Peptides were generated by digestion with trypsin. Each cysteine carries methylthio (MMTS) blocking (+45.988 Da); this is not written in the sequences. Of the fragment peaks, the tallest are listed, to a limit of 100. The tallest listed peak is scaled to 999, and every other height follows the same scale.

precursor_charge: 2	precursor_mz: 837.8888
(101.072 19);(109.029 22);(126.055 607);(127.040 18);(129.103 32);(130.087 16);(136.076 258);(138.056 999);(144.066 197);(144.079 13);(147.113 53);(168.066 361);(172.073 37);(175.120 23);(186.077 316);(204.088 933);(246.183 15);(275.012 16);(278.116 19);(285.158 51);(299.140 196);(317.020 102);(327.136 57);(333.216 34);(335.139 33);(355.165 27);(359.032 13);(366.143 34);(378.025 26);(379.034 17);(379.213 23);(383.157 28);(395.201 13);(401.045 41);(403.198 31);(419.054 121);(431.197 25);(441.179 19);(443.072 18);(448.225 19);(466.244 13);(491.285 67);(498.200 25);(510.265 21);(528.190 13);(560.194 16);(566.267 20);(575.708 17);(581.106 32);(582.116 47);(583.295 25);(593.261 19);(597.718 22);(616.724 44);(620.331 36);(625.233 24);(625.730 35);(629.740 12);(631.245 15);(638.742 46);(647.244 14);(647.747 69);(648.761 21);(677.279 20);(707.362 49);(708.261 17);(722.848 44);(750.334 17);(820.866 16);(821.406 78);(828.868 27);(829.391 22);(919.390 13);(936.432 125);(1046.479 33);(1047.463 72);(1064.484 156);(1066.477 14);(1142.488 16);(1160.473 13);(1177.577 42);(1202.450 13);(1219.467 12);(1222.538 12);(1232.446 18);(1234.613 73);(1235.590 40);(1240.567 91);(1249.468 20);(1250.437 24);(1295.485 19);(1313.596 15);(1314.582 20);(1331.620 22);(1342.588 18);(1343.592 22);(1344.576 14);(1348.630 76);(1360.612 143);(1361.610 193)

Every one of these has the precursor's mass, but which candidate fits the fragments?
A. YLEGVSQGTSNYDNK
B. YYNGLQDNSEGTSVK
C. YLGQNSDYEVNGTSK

Candidate B.

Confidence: probable
Peak labels: 101.072 = imm Q; 129.103 = y1-H2O; 130.087 = y1-NH3; 136.076 = imm Y; 147.113 = y1; 246.183 = y2; 285.158 = internal NGL; 299.140 = a2; 327.136 = b2; 333.216 = y3; 335.139 = internal YNG; 441.179 = b3; 448.225 = internal YNGL; 491.285 = y5; 498.200 = b4; 620.331 = y6; 707.362 = y7; 821.406 = y8; 936.432 = y9; 1046.479 = y10-H2O; 1047.463 = y10-NH3; 1064.484 = y10; 1177.577 = y11; 1234.613 = y12; 1331.620 = y13-NH3; 1348.630 = y13